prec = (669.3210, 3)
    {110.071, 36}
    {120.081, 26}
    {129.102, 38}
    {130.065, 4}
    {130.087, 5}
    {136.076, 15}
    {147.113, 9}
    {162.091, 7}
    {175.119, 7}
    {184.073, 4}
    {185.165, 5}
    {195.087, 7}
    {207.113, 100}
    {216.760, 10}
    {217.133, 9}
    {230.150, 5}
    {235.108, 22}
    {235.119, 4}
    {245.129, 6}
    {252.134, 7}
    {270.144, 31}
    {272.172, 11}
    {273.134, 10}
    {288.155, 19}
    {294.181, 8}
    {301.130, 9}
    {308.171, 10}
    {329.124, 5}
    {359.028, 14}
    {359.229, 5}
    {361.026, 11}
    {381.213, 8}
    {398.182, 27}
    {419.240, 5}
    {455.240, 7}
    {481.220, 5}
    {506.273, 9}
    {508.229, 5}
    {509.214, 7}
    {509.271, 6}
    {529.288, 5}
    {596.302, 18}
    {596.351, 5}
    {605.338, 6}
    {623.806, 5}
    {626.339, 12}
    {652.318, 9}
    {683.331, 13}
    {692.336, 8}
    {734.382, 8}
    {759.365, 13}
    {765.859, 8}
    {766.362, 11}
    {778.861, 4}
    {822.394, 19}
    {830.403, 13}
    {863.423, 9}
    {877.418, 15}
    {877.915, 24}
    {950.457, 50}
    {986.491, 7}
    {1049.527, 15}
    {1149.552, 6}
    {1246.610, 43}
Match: SFQPYHPYGVAYSGASFK (confidence 99%)
Chemical formula: C96H128N22O26 | Calculated monoisotopic mass: 2004.9370 Da | Intensity explained: 59% | Backbone bonds with an ion: 13 of 17 | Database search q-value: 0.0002 | Protein: Predicted membrane protein (A0A0F7SRC6) | Protein positions: 518-535 | Residues whose order the peaks leave open: S1-F2, P4-Y5, G9-V10, G14-A15
Marked peaks:
- 207.113: a2
- 1246.610: y12
- 129.102: y1-18
- 110.071: immonium H
- 398.182: PYH internal
- 120.081: immonium F
- 877.915: y16-17^2+
- 235.108: b2
- 822.394: y15^2+
- 596.302: y6
- 877.418: y16-18^2+
- 136.076: immonium Y
- 683.331: y13-18^2+
- 759.365: y7
- 830.403: y8
- 273.134: YH-28 internal
- 301.130: YH internal
- 147.113: y1
- 692.336: y13^2+
- 294.181: y2
- 381.213: y3
- 986.491: y10
- 1149.552: y11
- 509.271: y5
- 623.806: y12^2+
- 130.087: y1-17
- 235.119: HP internal

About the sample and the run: The analysed material came from Phaffia rhodozyma. The sample: strain: CBS 6938; genotype: wild type; material: cells; time: 12 h culture; extract: K-ε-GG ubiquitin remnant peptide enrichment. The protease used was trypsin. Precursors were fragmented using HCD; instrument: Q Exactive HF-X.